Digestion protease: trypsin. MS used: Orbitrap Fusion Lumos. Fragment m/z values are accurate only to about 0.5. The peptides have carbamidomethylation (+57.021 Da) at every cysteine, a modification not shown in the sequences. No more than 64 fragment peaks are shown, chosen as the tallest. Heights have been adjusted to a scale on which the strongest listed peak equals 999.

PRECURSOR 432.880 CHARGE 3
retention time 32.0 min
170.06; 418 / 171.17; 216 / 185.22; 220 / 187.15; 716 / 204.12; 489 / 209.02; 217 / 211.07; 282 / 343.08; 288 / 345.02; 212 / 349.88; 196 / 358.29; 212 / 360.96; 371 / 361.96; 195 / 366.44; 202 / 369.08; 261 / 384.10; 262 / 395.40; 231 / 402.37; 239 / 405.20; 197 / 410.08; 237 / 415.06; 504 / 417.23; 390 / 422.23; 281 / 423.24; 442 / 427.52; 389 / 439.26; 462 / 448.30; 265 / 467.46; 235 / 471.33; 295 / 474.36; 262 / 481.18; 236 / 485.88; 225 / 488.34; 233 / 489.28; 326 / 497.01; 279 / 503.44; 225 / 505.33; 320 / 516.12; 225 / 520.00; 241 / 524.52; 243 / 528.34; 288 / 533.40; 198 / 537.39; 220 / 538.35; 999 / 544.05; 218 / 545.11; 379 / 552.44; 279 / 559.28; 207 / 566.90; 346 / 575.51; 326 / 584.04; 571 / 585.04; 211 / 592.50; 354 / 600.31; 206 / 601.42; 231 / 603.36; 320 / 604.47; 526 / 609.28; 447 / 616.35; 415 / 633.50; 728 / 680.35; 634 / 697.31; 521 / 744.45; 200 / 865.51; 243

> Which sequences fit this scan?
KM[Oxidation]FDAAKSPTGQ
Est. probability: 99%

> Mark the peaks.
y2	204.12
y7^2+	345.02
y4	402.37
b3-H2O or b7^2+	405.20
b3	423.24
b8^2+	448.30
y5	489.28
b9^2+	497.01
b4	538.35
y6-NH3	600.31
b5	609.28
b6	680.35

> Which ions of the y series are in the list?
y2, y4, y5 and y7.

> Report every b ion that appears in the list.
b3, b4, b5, b6, b8 and b9.

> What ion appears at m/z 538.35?
Ion b4 is the peak at m/z 538.35: the first 4 residues (KMFD), charge 1+.